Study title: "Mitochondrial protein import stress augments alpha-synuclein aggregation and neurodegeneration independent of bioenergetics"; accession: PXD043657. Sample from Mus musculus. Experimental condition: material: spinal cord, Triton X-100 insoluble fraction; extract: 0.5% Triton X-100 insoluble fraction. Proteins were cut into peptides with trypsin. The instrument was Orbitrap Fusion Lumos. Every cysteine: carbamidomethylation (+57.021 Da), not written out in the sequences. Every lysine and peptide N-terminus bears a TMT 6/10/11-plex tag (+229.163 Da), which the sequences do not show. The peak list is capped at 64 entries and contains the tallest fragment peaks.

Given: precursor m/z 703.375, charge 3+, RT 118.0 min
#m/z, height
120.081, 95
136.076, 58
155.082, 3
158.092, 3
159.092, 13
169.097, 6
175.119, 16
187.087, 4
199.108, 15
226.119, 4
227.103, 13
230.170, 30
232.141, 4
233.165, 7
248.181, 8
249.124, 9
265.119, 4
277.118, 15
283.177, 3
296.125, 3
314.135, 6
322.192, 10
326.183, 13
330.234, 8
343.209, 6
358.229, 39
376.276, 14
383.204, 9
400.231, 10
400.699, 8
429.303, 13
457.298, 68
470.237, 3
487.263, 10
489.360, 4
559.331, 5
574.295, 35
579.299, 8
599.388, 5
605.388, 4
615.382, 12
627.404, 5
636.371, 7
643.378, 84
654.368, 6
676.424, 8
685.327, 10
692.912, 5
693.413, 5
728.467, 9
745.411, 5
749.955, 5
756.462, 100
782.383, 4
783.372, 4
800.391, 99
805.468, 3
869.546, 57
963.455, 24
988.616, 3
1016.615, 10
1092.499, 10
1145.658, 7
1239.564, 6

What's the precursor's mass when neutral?
Result 2107.103 Da; calc: (m/z − 1.00728) × 3.

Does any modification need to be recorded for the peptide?
No, nothing to report.

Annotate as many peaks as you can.
- 120.081: F immonium
- 136.076: Y immonium
- 155.082: GP internal
- 158.092: y1-NH3
- 159.092: W immonium
- 169.097: PA internal
- 175.119: y1
- 199.108: PE-CO internal
- 226.119: GPA internal
- 227.103: PE internal
- 230.170: tag ion
- 249.124: FE-CO internal
- 277.118: FE internal
- 296.125: PES-H2O internal
- 314.135: PES internal
- 326.183: y3-NH3
- 330.234: a1
- 343.209: y3
- 358.229: b1
- 383.204: y4-NH3
- 400.231: y4
- 400.699: y8²⁺
- 429.303: a2
- 457.298: b2
- 470.237: y5-NH3
- 487.263: y5
- 574.295: y6
- 615.382: a3
- 643.378: b3
- 685.327: y7-H2O
- 728.467: a4
- 756.462: b4
- 782.383: y8-H2O
- 800.391: y8
- 869.546: b5
- 963.455: y9
- 988.616: a6
- 1016.615: b6
- 1092.499: y10
- 1145.658: b7
- 1239.564: y11

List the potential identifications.
QVWLLFEYPESSGPAR
Match confidence: firm, 99%

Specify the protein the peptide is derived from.
Potassium voltage-gated channel subfamily A member 6 (Kcna6, Q61923), residues 159 to 174; number of other genes with the same peptide: 3.

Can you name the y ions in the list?
y1, y3, y4, y5, y6, y8, y9, y10 and y11.